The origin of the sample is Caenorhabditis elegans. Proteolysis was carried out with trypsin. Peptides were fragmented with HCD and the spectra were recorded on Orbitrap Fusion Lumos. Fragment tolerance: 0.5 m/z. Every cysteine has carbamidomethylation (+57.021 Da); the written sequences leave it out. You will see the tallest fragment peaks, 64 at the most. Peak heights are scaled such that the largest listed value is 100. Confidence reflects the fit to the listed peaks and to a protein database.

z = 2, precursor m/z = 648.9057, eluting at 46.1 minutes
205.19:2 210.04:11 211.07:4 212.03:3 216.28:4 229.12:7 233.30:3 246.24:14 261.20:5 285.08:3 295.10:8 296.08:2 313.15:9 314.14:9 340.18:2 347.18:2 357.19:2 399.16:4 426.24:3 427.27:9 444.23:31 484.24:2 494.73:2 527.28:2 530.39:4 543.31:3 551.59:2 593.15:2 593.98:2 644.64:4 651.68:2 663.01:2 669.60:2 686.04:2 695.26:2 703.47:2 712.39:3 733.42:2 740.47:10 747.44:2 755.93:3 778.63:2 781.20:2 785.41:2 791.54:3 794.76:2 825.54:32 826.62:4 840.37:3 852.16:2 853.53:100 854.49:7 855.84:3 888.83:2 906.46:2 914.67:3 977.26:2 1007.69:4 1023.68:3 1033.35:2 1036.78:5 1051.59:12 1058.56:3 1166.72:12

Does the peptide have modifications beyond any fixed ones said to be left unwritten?
No reportable modification.

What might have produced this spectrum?
FLLRPLIPTNL, probability 0.99

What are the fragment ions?
853.53 [b7]; 825.54 [a7]; 444.23 [y4]; 246.24 [y2]; 1051.59 [b9]; 740.47 [b6]; 314.14 [b5²⁺]; 427.27 [y4-NH3 or b7²⁺]; 854.49 [b7+i]; 229.12 [y2-NH3]; 1036.78 [y9]; 261.20 [b2]; 530.39 [b4]; 233.30 [a2]; 426.24 [y4-H2O]; 1023.68 [a9]; 906.46 [y8-NH3]; 347.18 [y3]

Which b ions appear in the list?
b2, b4, b5, b6, b7 and b9.

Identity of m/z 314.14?
The signal at m/z 314.14 is annotated b5²⁺: the first 5 residues (FLLRP), charge 2+.

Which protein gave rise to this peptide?
Alternative N-terminal open reading frame of ZYX-1 (azyx-1, A0A9J5HVW4), residues 144 to 154.